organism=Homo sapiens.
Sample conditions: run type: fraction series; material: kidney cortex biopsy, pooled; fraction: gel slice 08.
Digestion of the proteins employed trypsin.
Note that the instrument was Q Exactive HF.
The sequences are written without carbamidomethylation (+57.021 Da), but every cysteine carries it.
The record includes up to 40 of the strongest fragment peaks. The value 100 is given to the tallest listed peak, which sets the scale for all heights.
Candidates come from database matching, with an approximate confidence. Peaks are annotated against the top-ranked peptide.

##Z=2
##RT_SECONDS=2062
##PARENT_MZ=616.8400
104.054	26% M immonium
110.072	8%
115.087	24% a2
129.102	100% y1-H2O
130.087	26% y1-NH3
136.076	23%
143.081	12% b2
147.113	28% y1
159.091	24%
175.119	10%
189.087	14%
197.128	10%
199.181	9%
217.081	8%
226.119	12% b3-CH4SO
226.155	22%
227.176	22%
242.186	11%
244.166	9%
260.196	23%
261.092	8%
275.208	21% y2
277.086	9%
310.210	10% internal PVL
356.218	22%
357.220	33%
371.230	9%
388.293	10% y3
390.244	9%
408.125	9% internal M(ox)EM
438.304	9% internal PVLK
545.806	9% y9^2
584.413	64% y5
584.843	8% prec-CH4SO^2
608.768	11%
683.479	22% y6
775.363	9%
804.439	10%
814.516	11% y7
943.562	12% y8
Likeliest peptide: AAM(ox)EMVPVLKK, 0.98
Calculated mass: 1231.6669 Da
Bonds covered: 8 of 10
Neutral mass: 1231.665 Da
Residues whose order the peaks leave open: P7-V8